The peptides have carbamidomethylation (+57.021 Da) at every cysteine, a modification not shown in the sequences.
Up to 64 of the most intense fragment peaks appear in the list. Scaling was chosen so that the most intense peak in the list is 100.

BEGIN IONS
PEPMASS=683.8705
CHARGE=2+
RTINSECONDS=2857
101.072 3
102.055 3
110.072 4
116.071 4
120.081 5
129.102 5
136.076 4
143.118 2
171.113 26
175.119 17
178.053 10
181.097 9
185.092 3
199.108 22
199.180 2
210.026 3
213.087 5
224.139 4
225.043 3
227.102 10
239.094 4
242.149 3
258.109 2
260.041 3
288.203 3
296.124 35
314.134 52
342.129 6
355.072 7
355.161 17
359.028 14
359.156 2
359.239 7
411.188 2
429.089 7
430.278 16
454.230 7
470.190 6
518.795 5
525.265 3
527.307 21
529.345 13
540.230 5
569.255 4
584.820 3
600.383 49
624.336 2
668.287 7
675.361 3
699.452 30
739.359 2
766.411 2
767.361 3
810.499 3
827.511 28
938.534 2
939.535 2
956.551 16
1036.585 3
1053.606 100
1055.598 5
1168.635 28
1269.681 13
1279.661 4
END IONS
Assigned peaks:
* 1053.606 = y(10)
* 314.134 = b(3)
* 600.383 = y(6)
* 296.124 = b(3)-H2O
* 699.452 = y(7)
* 1168.635 = y(11)
* 827.511 = y(8)
* 171.113 = a(2)
* 199.108 = b(2)
* 527.307 = y(10)++
* 355.161 = internal PEQ
* 175.119 = y(1)
* 956.551 = y(9)
* 430.278 = y(4)
* 1269.681 = y(12)
* 529.345 = y(5)
* 227.102 = internal PE
* 181.097 = b(2)-H2O
* 359.239 = y(3)
* 454.230 = internal PEQV
* 668.287 = b(6)
* 470.190 = internal DPEQ
* 342.129 = internal DPE
* 518.795 = y(10)-NH3++
* 540.230 = b(5)
* 213.087 = internal DP
* 185.092 = internal DP-CO
* 242.149 = internal AVA
* 288.203 = y(2)
* 102.055 = imm(E)
* 1036.585 = y(10)-NH3
* 675.361 = parent-NH3++
* 525.265 = internal PEQVA
* 584.820 = y(11)++
* 767.361 = b(7)
* 101.072 = imm(Q)
* 258.109 = internal EQ
* 411.188 = b(4)
* 939.535 = y(9)-NH3
* 624.336 = internal PEQVAV
* 739.359 = a(7)
* 938.534 = y(9)-H2O
Peptide call: PTDPEQVAVAALR
Conf.: almost certain
Could also be: nothing close
Elemental formula: C59H99N17O20; Matched intensity: 86%; From protein: Serine-threonine protein kinase (AfsK-like) (FRAAL1820, Q0RPR0); Location: 2-14; Organism: Frankia alni; Measured neutral mass: 1365.726 Da; Residues the ladder does not order: none

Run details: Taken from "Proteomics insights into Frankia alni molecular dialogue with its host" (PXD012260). The analysed material came from Frankia alni ACN14a. The sample: strain: ACN14a. Enzyme: trypsin. Instrument for these spectra: Q Exactive.